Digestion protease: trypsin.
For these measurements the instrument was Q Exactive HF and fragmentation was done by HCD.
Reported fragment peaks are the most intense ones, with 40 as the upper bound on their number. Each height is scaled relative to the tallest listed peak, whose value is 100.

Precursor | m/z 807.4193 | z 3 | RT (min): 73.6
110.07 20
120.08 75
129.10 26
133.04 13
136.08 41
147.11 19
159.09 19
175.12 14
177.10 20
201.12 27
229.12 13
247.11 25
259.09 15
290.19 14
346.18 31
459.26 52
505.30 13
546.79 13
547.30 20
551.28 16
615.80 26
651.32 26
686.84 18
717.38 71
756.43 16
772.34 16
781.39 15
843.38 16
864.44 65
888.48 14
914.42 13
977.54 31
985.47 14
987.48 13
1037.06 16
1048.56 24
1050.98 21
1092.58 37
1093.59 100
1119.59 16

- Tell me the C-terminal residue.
  K = lysine.

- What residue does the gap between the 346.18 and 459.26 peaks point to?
  With a residue mass of 113.08, leucine or isoleucine (L/I) matches the gap of 113.08.

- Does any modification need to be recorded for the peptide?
  Yes, this peptide has oxidation on M2 and deamidation on N18.

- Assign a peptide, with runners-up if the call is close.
  * VM[Oxidation]VIPSLSEEEAAALFPN[Deamidated]GVTTK (good)

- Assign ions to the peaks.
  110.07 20 unknown
120.08 75 imm F
129.10 26 y1-H2O+
133.04 13 unknown
136.08 41 unknown
147.11 19 y1+
159.09 19 unknown
175.12 14 unknown
177.10 20 unknown
201.12 27 internal SL
229.12 13 unknown
247.11 25 b2+
259.09 15 internal EE
290.19 14 unknown
346.18 31 b3+
459.26 52 b4+
505.30 13 y5+
546.79 13 unknown
547.30 20 unknown
551.28 16 unknown
615.80 26 unknown
651.32 26 unknown
686.84 18 unknown
717.38 71 y7+
756.43 16 b7+
772.34 16 unknown
781.39 15 unknown
843.38 16 unknown
864.44 65 y8+
888.48 14 unknown
914.42 13 unknown
977.54 31 y9+
985.47 14 unknown
987.48 13 unknown
1037.06 16 unknown
1048.56 24 y10+
1050.98 21 unknown
1092.58 37 unknown
1093.59 100 unknown
1119.59 16 y11+

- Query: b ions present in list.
  b2, b3, b4 and b7.